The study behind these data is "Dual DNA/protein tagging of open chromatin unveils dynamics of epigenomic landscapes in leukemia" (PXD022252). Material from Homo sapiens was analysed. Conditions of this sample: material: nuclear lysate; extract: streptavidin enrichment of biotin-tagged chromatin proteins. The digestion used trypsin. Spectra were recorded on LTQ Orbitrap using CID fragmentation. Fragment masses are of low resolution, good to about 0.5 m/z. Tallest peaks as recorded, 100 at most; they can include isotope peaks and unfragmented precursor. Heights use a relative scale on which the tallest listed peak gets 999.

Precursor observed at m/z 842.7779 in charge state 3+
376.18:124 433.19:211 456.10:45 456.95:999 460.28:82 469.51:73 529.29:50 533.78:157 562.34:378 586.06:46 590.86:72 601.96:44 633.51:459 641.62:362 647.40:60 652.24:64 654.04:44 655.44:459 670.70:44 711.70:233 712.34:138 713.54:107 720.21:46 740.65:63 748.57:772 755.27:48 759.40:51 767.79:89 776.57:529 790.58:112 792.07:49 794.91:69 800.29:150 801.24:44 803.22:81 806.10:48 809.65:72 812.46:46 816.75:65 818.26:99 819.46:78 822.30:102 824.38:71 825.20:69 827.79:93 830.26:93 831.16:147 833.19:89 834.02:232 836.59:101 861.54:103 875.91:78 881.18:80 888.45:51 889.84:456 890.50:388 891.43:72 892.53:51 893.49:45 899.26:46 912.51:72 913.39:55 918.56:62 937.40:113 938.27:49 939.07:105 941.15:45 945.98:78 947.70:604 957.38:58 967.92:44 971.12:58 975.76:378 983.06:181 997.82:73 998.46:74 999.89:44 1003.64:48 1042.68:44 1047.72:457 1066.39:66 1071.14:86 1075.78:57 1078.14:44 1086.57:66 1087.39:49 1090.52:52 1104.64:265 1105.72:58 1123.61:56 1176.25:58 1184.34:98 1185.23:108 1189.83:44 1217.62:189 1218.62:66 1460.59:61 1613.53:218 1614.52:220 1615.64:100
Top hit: [TMT6plex]-VAELASHEGWLENIDAEGK[TMT6plex]
Match probability: 99%
Molecular formula: C106[13C]8H178N26[15N]2O36 | Monoisotopic mass: 2525.3168 Da | Cleavages seen: 14 of 18 | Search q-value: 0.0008 | Protein match: Spectrin beta chain, erythrocytic (SPTB, P11277) | Position in protein: 1319-1337 | Protein's organism: Homo sapiens | Specificity: one end was not made by the enzyme | Order not shown by the fragments: V1-E3, L4-S6
Ion assignments: 748.57 (y5), 947.70 (b15++), 776.57 (b12++), 655.44 (b10++), 633.51 (y4), 1047.72 (b17++), 889.84 (b14++), 562.34 (y3), 975.76 (y7), 1104.64 (y8), 711.70 (b11++), 433.19 (y2), 1217.62 (y9), 983.06 (b16++), 533.78 (b8++), 800.29 (b6), 376.18 (y1), 937.40 (b7), 861.54 (y6), 833.19 (b13++), 1086.57 (y8-H2O), 1218.62 (y9 13C), 1105.72 (y8 13C), 1123.61 (b9), 529.29 (b3), 938.27 (b7 13C), 1087.39 (y8-H2O 13C), 801.24 (b6 13C)